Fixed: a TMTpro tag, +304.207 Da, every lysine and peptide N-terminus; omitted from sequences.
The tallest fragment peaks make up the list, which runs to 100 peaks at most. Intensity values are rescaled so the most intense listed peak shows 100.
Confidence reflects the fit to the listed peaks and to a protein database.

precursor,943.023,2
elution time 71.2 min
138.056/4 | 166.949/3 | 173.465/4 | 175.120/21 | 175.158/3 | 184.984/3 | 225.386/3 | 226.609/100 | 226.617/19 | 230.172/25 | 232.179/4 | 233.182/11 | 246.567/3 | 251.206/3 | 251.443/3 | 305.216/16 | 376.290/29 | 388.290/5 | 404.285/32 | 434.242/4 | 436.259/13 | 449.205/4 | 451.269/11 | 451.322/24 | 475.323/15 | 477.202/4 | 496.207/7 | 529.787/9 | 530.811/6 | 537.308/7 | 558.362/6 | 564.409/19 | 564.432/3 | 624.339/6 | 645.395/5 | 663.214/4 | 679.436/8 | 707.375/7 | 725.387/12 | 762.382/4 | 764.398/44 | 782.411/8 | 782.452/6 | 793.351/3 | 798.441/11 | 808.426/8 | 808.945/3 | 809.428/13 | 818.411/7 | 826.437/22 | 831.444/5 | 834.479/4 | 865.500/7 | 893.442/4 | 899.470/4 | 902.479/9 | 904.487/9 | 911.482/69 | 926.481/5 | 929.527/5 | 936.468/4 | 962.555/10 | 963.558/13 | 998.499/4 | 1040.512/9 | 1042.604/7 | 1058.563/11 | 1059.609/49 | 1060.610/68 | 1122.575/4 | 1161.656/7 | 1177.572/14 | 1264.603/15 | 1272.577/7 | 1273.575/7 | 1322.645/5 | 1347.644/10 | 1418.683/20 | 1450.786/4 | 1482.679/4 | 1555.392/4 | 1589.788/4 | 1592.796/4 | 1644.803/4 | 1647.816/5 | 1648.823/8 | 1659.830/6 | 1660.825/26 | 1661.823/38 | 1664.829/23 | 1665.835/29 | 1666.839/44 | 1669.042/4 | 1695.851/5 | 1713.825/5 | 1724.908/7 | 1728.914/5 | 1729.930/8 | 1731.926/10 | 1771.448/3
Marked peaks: {"451.322": "y1 +K", "564.409": "y2 +I", "679.436": "y3 +D", "865.500": "y5 +GE", "962.555": "y6 +P", "1059.609": "y7 +P", "436.259": "b1 +M", "537.308": "b2 +T", "624.339": "b3 +S", "725.387": "b4 +T", "826.437": "b5 +T", "707.375": "b4-H2O", "808.426": "b5-H2O", "798.441": "a5", "305.216": "whole tag"}
Best hit: MTSTTPPGEDIK
Match probability: 0.99
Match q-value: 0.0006; Protein: Dedicator of cytokinesis protein 5 (Dock5, B2RY04); Residues: 1408-1419; Taxon: Mus musculus
Apparently also in the isolation window: VAM[Oxidation]SHFEPSEYIR, charge 2, m/z 943.48; its peaks: y1 175.120, y3 451.269, b2 475.323, y6 764.398, y7 893.442, y8 1040.512, y9 1177.572, y10 1264.603, y12 1482.679

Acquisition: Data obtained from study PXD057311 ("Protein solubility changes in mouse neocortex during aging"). Sample: Mus musculus. The study examines how protein solubility changes in mouse neocortex during aging, profiling the insoluble proteome (insolubilome) as a readout of proteostasis. Neocortex tissue fractions from mice of different ages were labelled with 18-plex TMT, pooled and fractionated, so every run contains all conditions. Sample conditions: run type: fraction series; material: neocortex; fraction: basic pH fraction 64. The digest was prepared with trypsin. The fragmentation method was HCD, and the measurements were made on Orbitrap Exploris 480.